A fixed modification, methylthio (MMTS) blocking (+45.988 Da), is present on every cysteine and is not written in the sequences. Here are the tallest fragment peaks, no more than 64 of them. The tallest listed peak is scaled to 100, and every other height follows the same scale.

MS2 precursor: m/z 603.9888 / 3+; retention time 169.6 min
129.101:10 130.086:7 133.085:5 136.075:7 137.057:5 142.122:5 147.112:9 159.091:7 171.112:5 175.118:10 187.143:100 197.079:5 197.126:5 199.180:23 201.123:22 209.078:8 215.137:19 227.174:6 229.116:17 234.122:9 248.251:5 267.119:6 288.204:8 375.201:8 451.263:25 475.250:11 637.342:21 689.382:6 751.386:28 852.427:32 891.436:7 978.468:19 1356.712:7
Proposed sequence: LLNFIDELTNWYIR, probability 0.99
Modified residues: none
Molecular formula: C86H128N20O23
Monoisotopic mass: 1808.9461 Da
Source protein: Isoleucine--tRNA ligase, cytoplasmic (ILS1, P09436)
Protein's organism: Saccharomyces cerevisiae
Precursor neutral mass: 1808.945 Da
Peak assignments:
immonium Y	136.075
immonium W	159.091
y1	175.118
a2	199.180
b2	227.174
y2	288.204
int(LNF)	375.201
y3	451.263
y4	637.342
y5	751.386
y6	852.427

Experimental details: Taxon: Saccharomyces cerevisiae. Proteins were cut into peptides with trypsin. Which instrument? Q Exactive.